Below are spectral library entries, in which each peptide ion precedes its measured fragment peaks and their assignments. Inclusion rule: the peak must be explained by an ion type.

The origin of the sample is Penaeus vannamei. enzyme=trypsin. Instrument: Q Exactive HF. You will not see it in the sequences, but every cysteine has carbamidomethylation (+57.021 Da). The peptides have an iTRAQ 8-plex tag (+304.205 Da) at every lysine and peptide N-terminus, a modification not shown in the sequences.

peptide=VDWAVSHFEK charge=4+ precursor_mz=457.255
110.071 43 imm(H)
159.091 100 imm(W)
171.113 6 int. AV
197.103 9 int. SH-CO
225.098 37 int. SH
257.139 6 int. HF-CO
274.118 26 int. DW-CO
285.134 10 int. HF
302.113 19 int. DW
305.209 36 cleaved tag
306.155 8 int. VSH-H2O
324.166 11 int. VSH
372.165 8 int. SHF
373.147 10 int. DWA
376.285 7 a1
395.204 6 int. AVSH
404.278 56 b1
432.745 46 y4 2+
451.315 40 y1
467.254 6 y5-H2O 2+
476.260 36 y5 2+
519.305 76 b2
525.796 20 y6 2+
561.315 39 y7 2+
580.358 36 y2
654.349 6 y8 2+
705.384 7 b3
727.426 53 y3
864.485 7 y4
951.518 10 y5
ID confidence: near certain

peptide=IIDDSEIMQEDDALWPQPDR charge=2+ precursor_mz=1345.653
112.087 3 imm(R-NH3)
159.091 4 imm(W)
175.119 41 y1
226.118 6 int. PQ
305.209 29 cleaved tag
370.171 17 y3-NH3
387.198 18 y3
390.299 19 a1
418.294 100 b1
503.385 4 a2
531.378 24 b2
595.283 9 y5-NH3
612.309 57 y5
646.405 30 b3
761.432 26 b4
781.354 3 y6-NH3
798.389 18 y6
848.465 5 b5
911.471 5 y7
949.519 4 a6
959.499 4 b6-H2O
977.507 21 b6
982.510 43 y8
1090.593 14 b7
1097.536 20 y9
1212.561 6 y10
1221.631 6 b8
1336.632 2 parent-H2O 2+
1341.612 4 y11
1349.687 3 b9
1452.641 3 y12-NH3
1469.652 4 y12
1593.761 3 b11
1600.707 9 y13
1708.779 4 b12
1713.795 4 y14
1892.897 3 b14
2044.888 4 y17
2159.915 4 y18
ID confidence: near certain

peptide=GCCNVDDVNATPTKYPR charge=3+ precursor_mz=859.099
175.119 22 y1
214.118 7 int. NV
272.171 23 y2
362.230 30 b1
435.235 16 y3
522.263 18 b2
533.320 38 y6 2+
583.843 15 y7 2+
619.362 7 y8 2+
676.385 11 y9 2+
682.285 8 b3
725.919 16 y10 2+
783.433 11 y11 2+
796.336 32 b4
853.102 9 parent-H2O 3+
853.425 21 parent-NH3 3+
895.400 19 b5
1010.431 21 b6
1048.618 7 y6-NH3
1065.633 100 y6
1125.457 61 b7
1166.679 22 y7
1224.517 11 b8
1237.716 16 y8
1338.576 7 b9
1351.764 21 y9
ID confidence: near certain